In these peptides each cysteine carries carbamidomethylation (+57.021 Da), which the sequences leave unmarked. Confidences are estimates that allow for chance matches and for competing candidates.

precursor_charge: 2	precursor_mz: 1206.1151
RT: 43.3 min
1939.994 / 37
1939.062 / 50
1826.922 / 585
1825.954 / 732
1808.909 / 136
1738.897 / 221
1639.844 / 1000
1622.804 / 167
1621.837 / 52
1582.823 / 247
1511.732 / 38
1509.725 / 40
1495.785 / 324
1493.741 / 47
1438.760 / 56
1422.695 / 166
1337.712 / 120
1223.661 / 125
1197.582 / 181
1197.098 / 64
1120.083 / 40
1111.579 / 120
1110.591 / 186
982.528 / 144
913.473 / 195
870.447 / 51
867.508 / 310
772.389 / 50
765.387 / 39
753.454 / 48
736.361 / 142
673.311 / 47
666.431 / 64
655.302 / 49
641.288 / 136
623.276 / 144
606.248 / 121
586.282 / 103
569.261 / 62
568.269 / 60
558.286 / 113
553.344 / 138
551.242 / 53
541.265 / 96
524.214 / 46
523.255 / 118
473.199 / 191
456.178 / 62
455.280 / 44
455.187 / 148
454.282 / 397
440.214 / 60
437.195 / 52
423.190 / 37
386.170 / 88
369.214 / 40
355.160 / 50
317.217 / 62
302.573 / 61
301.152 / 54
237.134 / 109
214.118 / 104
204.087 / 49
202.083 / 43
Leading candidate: GDVNSISVGSGTNIQDNSLVHVAK (prob. 90%)
Mods: none | Monoisotopic mass: 2410.2088 Da | Precursor error: +2.8 ppm | Bonds covered: 19 of 23 | Observed mass: 2410.216 Da
Assigned peaks:
202.08 internal-NS
214.12 internal-VN
237.13 internal-VH
301.15 internal-VNS
317.22 y3
386.17 b4
454.28 y4
455.19 b5-H2O
456.18 b5-NH3
473.20 b5
553.34 y5
558.29 a6
568.27 b6-H2O
569.26 b6-NH3
586.28 b6
655.30 b7-H2O
666.43 y6
673.31 b7
753.45 y7
772.39 b8
867.51 y8
913.47 y18++
982.53 y9
1110.59 y10
1111.58 y22-NH3++
1120.08 y22++
1197.10 parent-H2O++
1197.58 parent-NH3++
1223.66 y11
1337.71 y12
1438.76 y13
1495.79 y14
1582.82 y15
1621.84 y16-H2O
1622.80 y16-NH3
1639.84 y16
1738.90 y17
1808.91 y18-NH3
1825.95 y18
1939.06 y19

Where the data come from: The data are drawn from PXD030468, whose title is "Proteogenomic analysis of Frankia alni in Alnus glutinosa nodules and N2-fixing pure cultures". Conditions of this sample: organism: Frankia alni; strain: ACN14a. The protease used was trypsin. Tandem mass spectra were obtained on Q Exactive HF.